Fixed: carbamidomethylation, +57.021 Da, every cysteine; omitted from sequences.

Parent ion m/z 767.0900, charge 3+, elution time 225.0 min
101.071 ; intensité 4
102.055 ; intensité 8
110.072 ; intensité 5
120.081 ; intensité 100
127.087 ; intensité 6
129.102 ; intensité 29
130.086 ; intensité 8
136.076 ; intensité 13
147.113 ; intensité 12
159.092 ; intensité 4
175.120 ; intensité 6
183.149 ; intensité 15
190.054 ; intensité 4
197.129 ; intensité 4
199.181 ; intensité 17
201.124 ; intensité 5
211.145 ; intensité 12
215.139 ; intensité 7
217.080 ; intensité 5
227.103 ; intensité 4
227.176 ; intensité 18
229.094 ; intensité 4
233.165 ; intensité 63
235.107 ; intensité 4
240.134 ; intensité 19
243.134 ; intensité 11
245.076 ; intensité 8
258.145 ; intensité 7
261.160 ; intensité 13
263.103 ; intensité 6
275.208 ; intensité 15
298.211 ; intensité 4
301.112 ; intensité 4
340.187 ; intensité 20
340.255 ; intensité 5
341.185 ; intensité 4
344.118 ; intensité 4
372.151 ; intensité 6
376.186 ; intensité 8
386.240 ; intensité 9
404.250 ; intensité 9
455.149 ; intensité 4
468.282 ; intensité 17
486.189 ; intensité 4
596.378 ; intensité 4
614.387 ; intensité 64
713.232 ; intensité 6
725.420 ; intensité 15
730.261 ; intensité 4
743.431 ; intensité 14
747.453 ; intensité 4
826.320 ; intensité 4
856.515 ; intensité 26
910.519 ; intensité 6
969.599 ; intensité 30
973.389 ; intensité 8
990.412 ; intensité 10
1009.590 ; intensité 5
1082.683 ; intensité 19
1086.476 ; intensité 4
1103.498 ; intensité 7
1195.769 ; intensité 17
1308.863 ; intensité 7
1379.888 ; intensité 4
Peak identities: y1 +K 147.113; y2 +K 275.208; y3 +E 404.250; y5 +PI 614.387; y6 +E 743.431; y7 +L 856.515; y8 +L 969.599; y9 +I 1082.683; y10 +L 1195.769; y12 +AI 1379.888; b2 +LF 261.160; b3 +D 376.186; b9 990.412; b10 +I 1103.498; y1-H2O 129.102; y1-NH3 130.086; y3-H2O 386.240; y5-H2O 596.378; y6-H2O 725.420; b9-NH3 973.389; b10-NH3 1086.476; a2 233.165; internal PI-CO 183.149; internal IL-CO 199.181; internal PI 211.145; internal LE-CO 215.139; internal DE-CO 217.080; internal EP 227.103; internal IL 227.176; internal NN 229.094; internal FD-CO 235.107; internal EK-H2O 240.134; internal LE 243.134; internal DE 245.076; internal EK 258.145; internal FD 263.103; internal AIL 298.211; internal NDA 301.112; internal LEP 340.187; internal NND 344.118; internal NDAA 372.151; internal PIEK 468.282; Imm-E 102.055; Imm-F 120.081
Putative peptide: LFDENNDAAILILLEPIEKK isolated at M+1 - high
PTMs: none; Chemical formula: C105H172N24O33; Calculated mass: 2297.2519 Da; Cleavages seen: 13 of 19; From protein: Toll-like receptor 2 (TLR2, O60603); Protein positions: 724-743; Organism: Homo sapiens; Order taken from the database: L1-F2, E4-A8, P16-I17

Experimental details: Source species: Homo sapiens. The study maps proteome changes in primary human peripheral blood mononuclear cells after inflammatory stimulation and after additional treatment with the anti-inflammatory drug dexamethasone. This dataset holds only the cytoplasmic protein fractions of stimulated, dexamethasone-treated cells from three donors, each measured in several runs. Sample conditions: material: peripheral blood mononuclear cells; treatment: inflammatory stimulation plus dexamethasone; extract: cytoplasmic proteins. enzyme=trypsin. Frag. method: HCD.